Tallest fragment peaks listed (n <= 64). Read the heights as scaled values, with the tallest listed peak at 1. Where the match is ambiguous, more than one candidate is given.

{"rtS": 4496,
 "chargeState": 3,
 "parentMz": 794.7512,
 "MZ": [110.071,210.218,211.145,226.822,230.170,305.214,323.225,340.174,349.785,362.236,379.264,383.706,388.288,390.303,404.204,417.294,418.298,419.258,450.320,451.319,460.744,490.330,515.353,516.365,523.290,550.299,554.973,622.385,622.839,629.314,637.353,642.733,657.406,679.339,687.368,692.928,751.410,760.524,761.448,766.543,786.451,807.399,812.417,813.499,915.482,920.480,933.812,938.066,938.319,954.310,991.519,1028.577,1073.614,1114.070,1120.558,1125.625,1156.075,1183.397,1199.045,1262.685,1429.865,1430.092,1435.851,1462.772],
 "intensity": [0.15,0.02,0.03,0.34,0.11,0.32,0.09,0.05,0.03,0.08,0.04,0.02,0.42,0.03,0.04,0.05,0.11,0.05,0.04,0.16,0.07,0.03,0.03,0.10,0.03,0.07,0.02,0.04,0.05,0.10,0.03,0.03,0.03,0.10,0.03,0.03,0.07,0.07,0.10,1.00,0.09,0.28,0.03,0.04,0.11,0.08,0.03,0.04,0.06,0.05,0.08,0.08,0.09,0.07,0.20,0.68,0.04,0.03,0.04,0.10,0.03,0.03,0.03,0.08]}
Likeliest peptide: [+304.2071]-NMEQIAEHPLEENLAALR
Est. probability: 99%
Mods: a TMTpro tag on the N-terminus
Formula: C96[13C]7H169N27[15N]2O33S
Matched intensity: 41%
Backbone bonds with an ion: 12 of 17
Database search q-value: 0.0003
Observed mass: 2381.232 Da
Order taken from the database: N13-R18
Peak identities: 657.406 y6; 786.451 y7 +E; 915.482 y8 +E; 1028.577 y9 +L; 1125.625 y10 +P; 1262.685 y11 +H; 1462.772 y13 +AE; 419.258 b1 +[+304.2071]-N; 550.299 b2 +M; 679.339 b3 +E; 807.399 b4 +Q; 920.480 b5 +I; 991.519 b6 +A; 1120.558 b7 +E; 629.314 b8²⁺ +H; 622.839 y11-H2O²⁺; 687.368 y12-H2O²⁺; 110.071 imm H; 305.214 tag ion

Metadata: The protein sample was treated with trypsin for digestion. Instrument | Orbitrap Fusion Lumos.